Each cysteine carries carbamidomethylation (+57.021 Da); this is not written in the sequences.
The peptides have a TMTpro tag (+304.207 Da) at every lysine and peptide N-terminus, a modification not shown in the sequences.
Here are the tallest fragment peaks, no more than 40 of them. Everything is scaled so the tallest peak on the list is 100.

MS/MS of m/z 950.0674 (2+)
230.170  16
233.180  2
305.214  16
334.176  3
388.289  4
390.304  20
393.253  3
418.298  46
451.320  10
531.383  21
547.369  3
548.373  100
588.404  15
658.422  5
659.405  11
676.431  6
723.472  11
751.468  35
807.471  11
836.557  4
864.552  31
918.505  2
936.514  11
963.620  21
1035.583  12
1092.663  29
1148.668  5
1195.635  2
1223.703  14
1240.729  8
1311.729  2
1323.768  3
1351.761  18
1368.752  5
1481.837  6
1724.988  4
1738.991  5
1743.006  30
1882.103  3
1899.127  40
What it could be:
- ILGYIVEMQPK (99%)
PTMs: only the fixed ones | Chemical formula: C76[13C]14H149N15[15N]4O22S | Calculated monoisotopic mass: 1898.1196 Da | Mass error: +0.3 ppm | Explained intensity: 86% | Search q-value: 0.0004
Peak identities: 305.214 is tag ion | 334.176 is LGY internal | 390.304 is a1 | 418.298 is b1 | 451.320 is y1 | 531.383 is b2 | 548.373 is y2 | 588.404 is b3 | 658.422 is y3-H2O | 659.405 is y3-NH3 | 676.431 is y3 | 723.472 is a4 | 751.468 is b4 | 807.471 is y4 | 836.557 is a5 | 864.552 is b5 | 918.505 is y5-H2O | 936.514 is y5 | 963.620 is b6 | 1035.583 is y6 | 1092.663 is b7 | 1148.668 is y7 | 1223.703 is b8 | 1311.729 is y8 | 1323.768 is a9 | 1351.761 is b9 | 1368.752 is y9 | 1481.837 is y10 | 1899.127 is prec

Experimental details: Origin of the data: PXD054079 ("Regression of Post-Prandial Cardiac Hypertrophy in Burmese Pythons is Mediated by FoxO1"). The sample derives from Python bivittatus. The proteins were cleaved with trypsin. Measurements were performed with Q Exactive HF-X as the instrument. Fragment peaks have been charge-reduced to 1+ wherever their charge could be determined.